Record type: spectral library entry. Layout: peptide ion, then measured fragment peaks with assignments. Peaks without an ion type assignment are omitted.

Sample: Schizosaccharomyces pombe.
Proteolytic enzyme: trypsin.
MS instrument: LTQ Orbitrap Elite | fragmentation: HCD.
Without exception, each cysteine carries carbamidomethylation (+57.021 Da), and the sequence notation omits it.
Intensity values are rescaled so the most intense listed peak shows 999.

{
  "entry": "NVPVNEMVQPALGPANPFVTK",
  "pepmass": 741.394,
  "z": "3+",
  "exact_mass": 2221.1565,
  "data": [[930.50,999,"y9"],[186.12,793,"a2"],[873.48,731,"y8"],[1211.67,576,"y12"],[606.34,553,"y12 2+"],[214.12,501,"b2"],[1043.59,464,"y10"],[437.24,390,"y8 2+"],[1011.49,347,"b9"],[670.32,293,"int. PVNEMV"],[169.10,280,"int. PA"],[571.25,228,"int. PVNEM"],[1005.03,195,"y19 2+"],[784.37,191,"b7"],[883.44,177,"b8"],[465.75,170,"y9 2+"],[591.35,166,"y5"],[282.18,139,"int. PAL"],[440.22,132,"int. PVNE"],[141.10,124,"int. PA-CO"],[339.21,123,"int. PALG"],[1179.58,120,"b11"],[866.40,110,"b8-NH3"],[248.16,103,"y2"],[228.14,98,"int. VQ"],[705.39,97,"y6"],[653.32,93,"b6"],[311.17,80,"b3"],[522.30,78,"y10 2+"],[994.45,69,"b9-NH3"],[767.35,66,"b7-NH3"],[226.12,51,"int. QP"]]
}
Reliability: 99%

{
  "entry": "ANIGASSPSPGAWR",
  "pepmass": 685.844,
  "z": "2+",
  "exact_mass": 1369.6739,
  "data": [[770.39,999,"y7"],[1072.52,929,"y11"],[944.46,759,"y9"],[186.09,629,"b2"],[857.42,419,"y8"],[1015.49,273,"y10"],[593.30,232,"y12 2+"],[171.11,210,"int. IG"],[586.31,182,"y5"],[427.23,157,"b5"],[356.19,152,"b4"],[299.17,140,"b3"],[410.20,121,"b5-NH3"],[399.24,118,"a5"],[676.84,104,"precursor-H2O 2+"],[1185.60,93,"y12"],[583.28,84,"b7-H2O"],[339.16,65,"b4-NH3"],[361.20,65,"y2"],[584.26,61,"b7-NH3"],[601.29,58,"b7"],[169.06,58,"b2-NH3"],[497.23,58,"b6-NH3"],[271.18,54,"a3"],[514.26,53,"b6"],[673.34,51,"y6"],[677.33,46,"precursor-NH3 2+"],[496.25,43,"b6-H2O"],[536.76,38,"y11 2+"],[385.70,37,"y7 2+"],[313.15,35,"int. SPGA"],[242.15,34,"int. IGA"],[1054.51,33,"y11-H2O"]]
}
Reliability: 99%

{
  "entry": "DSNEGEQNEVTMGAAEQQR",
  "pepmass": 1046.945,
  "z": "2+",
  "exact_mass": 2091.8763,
  "data": [[991.46,999,"y9"],[759.37,813,"y7"],[890.41,420,"y8"],[631.32,400,"y5"],[1090.53,399,"y10"],[1333.61,274,"y12"],[560.28,244,"y4"],[1003.36,219,"b9"],[431.24,213,"y3"],[1461.68,200,"y13"],[1219.57,183,"y11"],[1102.43,178,"b10"],[1038.44,171,"precursor-NH3 2+"],[702.35,146,"y6"],[1085.40,136,"b10-NH3"],[303.18,134,"y2"],[632.22,131,"b6"],[1648.74,128,"y15 isotope"],[1647.74,116,"y15"],[175.12,112,"y1"],[986.33,112,"b9-NH3"],[446.15,106,"b4"],[1037.94,87,"precursor-H2O 2+"],[760.27,87,"b7"],[1186.46,83,"b11-NH3"],[874.31,74,"b8"],[1317.49,67,"b12-NH3"],[1203.48,65,"b11"],[1185.47,65,"b11-H2O"],[1316.51,64,"b12-H2O"],[615.19,61,"b6-NH3"],[857.29,60,"b8-NH3"],[1444.63,59,"y13-NH3"],[743.25,57,"b7-NH3"],[614.20,54,"b6-H2O"],[244.09,53,"int. NE"],[888.89,52,"y16 2+"],[1590.72,51,"y14"],[503.17,47,"b5"],[985.35,46,"b9-H2O"],[824.37,45,"y15 2+"],[945.92,44,"y17 2+"],[1084.42,43,"b10-H2O"],[1533.61,39,"b15"],[317.11,38,"b3"],[418.16,37,"a4"],[742.26,33,"b7-H2O"],[973.45,29,"y9-H2O"],[731.34,29,"y13 2+"]]
}
Reliability: 99%

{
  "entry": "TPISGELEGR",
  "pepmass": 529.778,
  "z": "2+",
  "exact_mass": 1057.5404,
  "data": [[747.36,999,"y7"],[479.25,749,"y9 2+"],[860.45,386,"y8"],[660.33,317,"y6"],[199.11,304,"b2"],[171.11,228,"a2"],[312.19,156,"b3"],[520.77,120,"precursor-H2O 2+"],[183.15,112,"int. PI-CO"],[211.14,96,"int. PI"],[399.22,96,"b4"],[232.14,76,"y2"],[430.73,61,"y8 2+"],[474.27,60,"y4"],[603.31,52,"y5"],[470.25,40,"y9-H2O 2+"],[957.50,39,"y9"],[361.18,35,"y3"],[201.12,28,"int. IS"],[298.18,25,"int. PIS"],[294.18,23,"b3-H2O"],[381.22,22,"b4-H2O"],[585.29,20,"b6"],[729.36,18,"y7-H2O"],[827.41,17,"b8"],[173.13,12,"int. IS-CO"],[456.25,12,"b5"],[371.23,12,"a4"],[387.18,11,"int. ISGE"],[181.10,10,"b2-H2O"],[698.37,10,"b7"]]
}
Reliability: 99%

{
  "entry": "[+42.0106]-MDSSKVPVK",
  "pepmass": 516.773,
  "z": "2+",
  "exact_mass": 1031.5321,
  "data": [[147.11,999,"y1"],[859.49,980,"y8"],[146.06,802,"a1"],[343.23,794,"y3"],[174.06,758,"b1"],[430.25,736,"y8 2+"],[690.31,645,"b6"],[372.74,415,"y7 2+"],[129.10,364,"y1-H2O"],[886.43,344,"b8"],[130.09,341,"y1-NH3"],[507.76,333,"precursor-H2O 2+"],[289.08,317,"b2"],[744.46,230,"y7"],[787.37,187,"b7"],[216.14,173,"int. SK"],[246.18,167,"y2"],[672.30,165,"b6-H2O"],[445.14,165,"b4-H2O"],[570.40,145,"y5"]]
}
Reliability: 99%